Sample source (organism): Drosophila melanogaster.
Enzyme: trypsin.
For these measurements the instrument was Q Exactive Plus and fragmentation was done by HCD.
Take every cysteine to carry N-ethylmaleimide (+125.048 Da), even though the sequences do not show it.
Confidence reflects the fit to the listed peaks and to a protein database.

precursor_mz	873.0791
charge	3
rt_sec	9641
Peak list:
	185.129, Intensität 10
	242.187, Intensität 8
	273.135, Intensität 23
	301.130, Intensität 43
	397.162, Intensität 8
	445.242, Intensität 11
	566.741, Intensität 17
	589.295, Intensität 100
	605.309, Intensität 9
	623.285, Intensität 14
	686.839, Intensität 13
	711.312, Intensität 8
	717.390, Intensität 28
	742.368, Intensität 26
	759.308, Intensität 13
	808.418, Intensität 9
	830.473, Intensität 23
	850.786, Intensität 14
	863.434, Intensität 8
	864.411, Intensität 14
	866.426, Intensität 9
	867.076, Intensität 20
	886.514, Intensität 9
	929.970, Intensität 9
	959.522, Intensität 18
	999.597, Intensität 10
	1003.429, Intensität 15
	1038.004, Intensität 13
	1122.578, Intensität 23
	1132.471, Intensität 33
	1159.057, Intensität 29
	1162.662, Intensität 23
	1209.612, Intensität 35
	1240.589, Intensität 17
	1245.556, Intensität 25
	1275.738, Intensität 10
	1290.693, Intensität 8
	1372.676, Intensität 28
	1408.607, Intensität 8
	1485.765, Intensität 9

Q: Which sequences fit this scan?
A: HYNQTDLMELYSYELKPSTER [very strong, 99%]

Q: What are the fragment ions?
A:
242.19: int LK
273.14: a2
301.13: b2
397.16: b3-H2O
566.74: b9^2
589.30: y5
605.31: y10^2
623.29: b10^2
686.84: y11^2
717.39: y6
759.31: b6
830.47: y7
867.08: p-H2O^3
929.97: y15^2
959.52: y8
1003.43: b8
1038.00: y17^2
1122.58: y9
1132.47: b9
1159.06: y19^2
1209.61: y10
1240.59: y20^2
1245.56: b10
1372.68: y11
1485.77: y12

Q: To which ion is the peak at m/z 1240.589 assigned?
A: Ion y20^2 is the peak at m/z 1240.589: the last 20 residues (YNQTDLMELYSYELKPSTER), charge 2+.

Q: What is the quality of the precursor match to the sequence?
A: The error is -0.4 ppm relative to the theoretical m/z of 873.0795.

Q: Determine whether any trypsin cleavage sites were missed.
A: No, none.

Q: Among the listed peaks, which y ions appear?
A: y5, y6, y7, y8, y9, y10, y11, y12, y15, y17, y19 and y20.